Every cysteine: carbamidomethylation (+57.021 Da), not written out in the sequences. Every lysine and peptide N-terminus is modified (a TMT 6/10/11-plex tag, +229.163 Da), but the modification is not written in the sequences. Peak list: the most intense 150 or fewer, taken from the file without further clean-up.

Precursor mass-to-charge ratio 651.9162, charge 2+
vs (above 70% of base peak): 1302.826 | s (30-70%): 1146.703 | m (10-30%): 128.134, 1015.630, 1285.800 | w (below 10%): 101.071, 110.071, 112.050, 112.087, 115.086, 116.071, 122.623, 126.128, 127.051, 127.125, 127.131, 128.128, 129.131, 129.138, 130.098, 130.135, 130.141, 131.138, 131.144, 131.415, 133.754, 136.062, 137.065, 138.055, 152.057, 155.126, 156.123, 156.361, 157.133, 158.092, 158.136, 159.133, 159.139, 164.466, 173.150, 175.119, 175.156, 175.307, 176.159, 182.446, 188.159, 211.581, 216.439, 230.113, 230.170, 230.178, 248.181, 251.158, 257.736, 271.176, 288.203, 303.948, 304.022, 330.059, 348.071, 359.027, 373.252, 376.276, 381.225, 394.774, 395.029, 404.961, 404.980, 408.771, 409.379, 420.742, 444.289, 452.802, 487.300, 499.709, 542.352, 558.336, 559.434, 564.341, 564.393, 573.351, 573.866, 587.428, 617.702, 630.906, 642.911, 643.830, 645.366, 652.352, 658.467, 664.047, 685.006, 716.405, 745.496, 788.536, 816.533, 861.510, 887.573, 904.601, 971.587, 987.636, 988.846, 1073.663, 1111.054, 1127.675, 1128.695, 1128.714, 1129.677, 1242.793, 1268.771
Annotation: 175.12 y1 +R, 288.20 y2 +L, 487.30 y4 +AQ, 558.34 y5 +A, 645.37 y6 +S, 716.41 y7 +A, 587.43 b1 +K, 658.47 b2 +A, 745.50 b3 +S, 816.53 b4 +A, 408.77 b4(2+), 887.57 b5 +A, 444.29 b5(2+), 1015.63 b6 +Q, 1128.71 b7 +L, 158.09 y1-NH3, 271.18 y2-NH3, 559.43 a1, 788.54 a4, 987.64 a6, 642.91 parent-H2O(2+), 1302.83 parent, 101.07 imm Q, 112.09 imm R-NH3, 230.17 cleaved tag, 126.13 reporter ion, 127.13 reporter ion, 127.13 reporter ion, 128.13 reporter ion, 128.13 reporter ion, 129.13 reporter ion, 129.14 reporter ion, 130.14 reporter ion, 130.14 reporter ion, 131.14 reporter ion, 131.14 reporter ion
Proposed peptide: KASAAQLR
P(correct): 90%
Runners-up: none
Calculated mass: 1301.8185 Da
Precursor error: -0.5 ppm
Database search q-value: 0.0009
From protein: NEDD8-conjugating enzyme Ubc12 (UBE2M, P61081)
Measured neutral mass: 1301.818 Da
Order not shown by the fragments: none

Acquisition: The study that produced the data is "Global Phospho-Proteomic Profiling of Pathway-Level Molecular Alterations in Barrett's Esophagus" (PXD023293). Sampled organism(s): Homo sapiens. The protease used was trypsin. The data come from Q Exactive HF-X. Charge deconvolution was applied to those fragments whose charge was readable.